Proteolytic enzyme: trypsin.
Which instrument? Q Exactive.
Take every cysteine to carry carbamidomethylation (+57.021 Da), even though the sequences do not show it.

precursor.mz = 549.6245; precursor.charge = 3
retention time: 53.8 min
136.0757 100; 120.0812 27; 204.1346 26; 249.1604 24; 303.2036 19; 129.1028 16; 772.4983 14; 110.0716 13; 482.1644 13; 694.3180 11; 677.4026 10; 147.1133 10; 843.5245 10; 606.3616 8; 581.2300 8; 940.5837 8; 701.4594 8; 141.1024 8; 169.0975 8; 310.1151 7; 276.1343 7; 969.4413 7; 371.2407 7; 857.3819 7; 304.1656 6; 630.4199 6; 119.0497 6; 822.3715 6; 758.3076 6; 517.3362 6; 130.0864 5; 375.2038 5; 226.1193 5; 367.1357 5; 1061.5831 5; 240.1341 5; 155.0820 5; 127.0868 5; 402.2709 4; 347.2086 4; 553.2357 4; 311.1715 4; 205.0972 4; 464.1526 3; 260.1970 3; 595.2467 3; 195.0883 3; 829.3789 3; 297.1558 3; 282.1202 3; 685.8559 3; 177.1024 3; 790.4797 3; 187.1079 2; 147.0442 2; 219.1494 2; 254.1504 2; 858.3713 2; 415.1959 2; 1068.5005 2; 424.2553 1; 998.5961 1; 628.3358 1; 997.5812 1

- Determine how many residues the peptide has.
  Peptide length = 16 residues.

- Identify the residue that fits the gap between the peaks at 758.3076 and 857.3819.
  Spacing 99.0743 -> valine (V), residue mass 99.0684.

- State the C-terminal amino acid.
  Residue: lysine (K).

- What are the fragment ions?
  y1: 147.1133
y2: 204.1346
y3: 303.2036
y4: 402.2709
y6: 606.3616
y7: 677.4026
y8: 790.4797
y11: 1061.5831
y13^2+: 628.3358
y14^2+: 685.8559
b7: 758.3076
b8: 857.3819
y1-H2O: 129.1028
y1-NH3: 130.0864
y2-NH3: 187.1079
a2: 249.1604
a8: 829.3789
internal-GF-CO: 177.1024
internal-GH: 195.0883
internal-GF: 205.0972
internal-AGF: 276.1343
internal-GFV: 304.1656
internal-N[Deamidated]GH: 310.1151
internal-N[Deamidated]GHG: 367.1357
internal-AGFV: 375.2038
imm. H: 110.0716
imm. F: 120.0812
imm. Y: 136.0757

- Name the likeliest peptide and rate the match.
  1) YLN[Deamidated]GHGDVIAGFVVGK (0.95)

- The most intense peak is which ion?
  m/z: 136.0757 | Ion: imm. Y | Description: the immonium ion of tyrosine